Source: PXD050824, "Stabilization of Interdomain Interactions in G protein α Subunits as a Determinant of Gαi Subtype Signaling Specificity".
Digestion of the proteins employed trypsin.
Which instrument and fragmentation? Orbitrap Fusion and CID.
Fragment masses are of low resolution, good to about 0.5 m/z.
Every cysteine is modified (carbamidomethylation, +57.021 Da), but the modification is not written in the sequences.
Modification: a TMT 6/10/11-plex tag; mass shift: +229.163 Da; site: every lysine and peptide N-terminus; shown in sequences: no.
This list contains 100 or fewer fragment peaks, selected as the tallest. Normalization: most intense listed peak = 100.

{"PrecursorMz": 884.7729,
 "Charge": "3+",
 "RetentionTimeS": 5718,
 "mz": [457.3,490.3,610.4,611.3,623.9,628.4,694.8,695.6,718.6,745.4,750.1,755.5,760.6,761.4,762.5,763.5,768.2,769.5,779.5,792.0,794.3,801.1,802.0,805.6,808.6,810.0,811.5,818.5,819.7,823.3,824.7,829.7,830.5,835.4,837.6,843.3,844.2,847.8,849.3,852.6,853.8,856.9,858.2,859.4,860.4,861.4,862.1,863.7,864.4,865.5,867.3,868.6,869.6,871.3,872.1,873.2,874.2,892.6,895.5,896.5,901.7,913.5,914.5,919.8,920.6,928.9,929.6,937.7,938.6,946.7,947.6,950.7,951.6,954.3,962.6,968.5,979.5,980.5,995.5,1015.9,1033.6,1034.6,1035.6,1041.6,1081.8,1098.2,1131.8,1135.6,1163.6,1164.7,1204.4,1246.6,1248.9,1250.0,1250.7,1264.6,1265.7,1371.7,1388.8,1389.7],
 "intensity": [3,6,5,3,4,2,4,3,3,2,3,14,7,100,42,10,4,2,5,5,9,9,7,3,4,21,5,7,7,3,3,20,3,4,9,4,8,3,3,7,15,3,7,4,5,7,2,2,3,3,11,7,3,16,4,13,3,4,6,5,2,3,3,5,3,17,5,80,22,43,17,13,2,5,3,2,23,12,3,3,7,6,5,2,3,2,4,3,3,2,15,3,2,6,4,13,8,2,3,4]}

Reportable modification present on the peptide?
No, none to report.

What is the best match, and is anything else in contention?
QVSSSSSSPSTPSGLSSVPSSPMSR 99%

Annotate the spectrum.
457.3: b2; 761.4: y7; 762.5: y7 M+1; 801.1: b15-H2O^2+; 810.0: b15^2+; 837.6: y17^2+; 853.8: b16^2+; 892.6: b7; 937.7: b18-H2O^2+; 946.7: b18^2+; 979.5: b8; 980.5: b8 M+1; 1163.6: b10; 1164.7: b10 M+1; 1246.6: b11-H2O; 1264.6: b11; 1265.7: b11 M+1; 1388.8: y14

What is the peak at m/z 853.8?
Peak at m/z 853.8, assigned b16^2+: the first 16 residues (QVSSSSSSPSTPSGLS), charge 2+.